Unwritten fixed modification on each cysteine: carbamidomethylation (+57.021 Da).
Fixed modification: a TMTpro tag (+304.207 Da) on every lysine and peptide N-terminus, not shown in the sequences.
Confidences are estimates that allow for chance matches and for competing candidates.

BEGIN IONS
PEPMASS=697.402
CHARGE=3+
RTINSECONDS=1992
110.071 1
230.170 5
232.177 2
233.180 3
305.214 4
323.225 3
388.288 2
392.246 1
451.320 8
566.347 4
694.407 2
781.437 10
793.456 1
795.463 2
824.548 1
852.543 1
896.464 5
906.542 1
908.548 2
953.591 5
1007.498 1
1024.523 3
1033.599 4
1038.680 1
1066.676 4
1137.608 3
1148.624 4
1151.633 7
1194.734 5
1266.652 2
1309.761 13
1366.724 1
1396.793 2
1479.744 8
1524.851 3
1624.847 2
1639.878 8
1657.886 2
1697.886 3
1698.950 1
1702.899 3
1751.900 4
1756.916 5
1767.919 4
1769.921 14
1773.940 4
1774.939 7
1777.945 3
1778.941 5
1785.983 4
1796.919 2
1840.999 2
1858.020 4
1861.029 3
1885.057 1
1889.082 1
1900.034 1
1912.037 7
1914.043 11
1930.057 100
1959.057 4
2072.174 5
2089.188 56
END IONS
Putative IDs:
1. SKELQDSQDK: 0.99
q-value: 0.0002
From protein: Citron rho-interacting kinase (Cit, E9PSL7)
Peak identities: 305.214 is intact tag, 392.246 is b(1), 451.320 is y(1), 566.347 is y(2), 694.407 is y(3), 781.437 is y(4), 824.548 is b(2), 896.464 is y(5), 953.591 is b(3), 1007.498 is y(6)-NH3, 1024.523 is y(6), 1038.680 is a(4), 1066.676 is b(4), 1137.608 is y(7), 1194.734 is b(5), 1266.652 is y(8), 1309.761 is b(6), 1396.793 is b(7), 1524.851 is b(8), 1639.878 is b(9), 1698.950 is y(9)

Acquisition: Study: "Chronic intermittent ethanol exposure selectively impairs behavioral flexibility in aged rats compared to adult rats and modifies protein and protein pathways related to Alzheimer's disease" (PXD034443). The biological material was derived from Rattus norvegicus. Sample details: material: hippocampus; time: aged (70 weeks old at start); tmt mix: ethanol gavage and water gavage rats; fraction: 1. Proteolysis: trypsin. Instrument used: Q Exactive HF.